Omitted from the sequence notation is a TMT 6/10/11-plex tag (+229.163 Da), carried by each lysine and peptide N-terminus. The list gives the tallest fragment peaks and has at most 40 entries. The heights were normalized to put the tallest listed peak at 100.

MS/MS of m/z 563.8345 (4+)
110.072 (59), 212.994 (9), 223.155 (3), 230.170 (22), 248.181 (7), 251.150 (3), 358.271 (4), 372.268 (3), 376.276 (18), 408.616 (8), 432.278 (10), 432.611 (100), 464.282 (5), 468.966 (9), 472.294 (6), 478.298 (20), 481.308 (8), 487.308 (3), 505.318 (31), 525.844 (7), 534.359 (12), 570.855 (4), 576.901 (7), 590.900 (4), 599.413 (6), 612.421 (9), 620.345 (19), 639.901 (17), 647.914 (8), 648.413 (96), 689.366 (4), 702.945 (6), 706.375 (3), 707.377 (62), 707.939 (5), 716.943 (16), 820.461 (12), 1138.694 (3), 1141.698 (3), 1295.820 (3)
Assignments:
  110.072 Imm-H
  223.155 internal HL-CO
  230.170 tag ion
  251.150 internal HL
  358.271 y1-H2O
  372.268 b2++
  376.276 y1
  432.611 b7+++
  478.298 b8+++
  487.308 y2-H2O
  505.318 y2
  525.844 b5-NH3++
  534.359 b5++
  590.900 b6++
  620.345 y3
  639.901 b7-NH3++
  648.413 b7++
  689.366 y4-H2O
  707.377 y4
  707.939 b8-H2O++
  716.943 b8++
  820.461 y5
  1295.820 b7
Proposed peptide: RKPLNIDHLSDEK
Match probability: 99%
Alternatives: none in contention
Chemical formula: C91[13C]12H173N24[15N]3O28
Error: -7.5 ppm
Intensity explained: 83%
Measured neutral mass: 2251.309 Da
Order not shown by the fragments: R1-K2, P3-N5

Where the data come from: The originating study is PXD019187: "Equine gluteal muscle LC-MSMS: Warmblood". Sample species: Equus caballus. The sample: strain: Warmblood; material: gluteus medius muscle; mixed groups: myofibrillar myopathy and control horses in one TMT10 set; extract: RIPA buffer protein extract, tryptic peptides. For digestion, trypsin was used. The spectra were recorded on Q Exactive HF.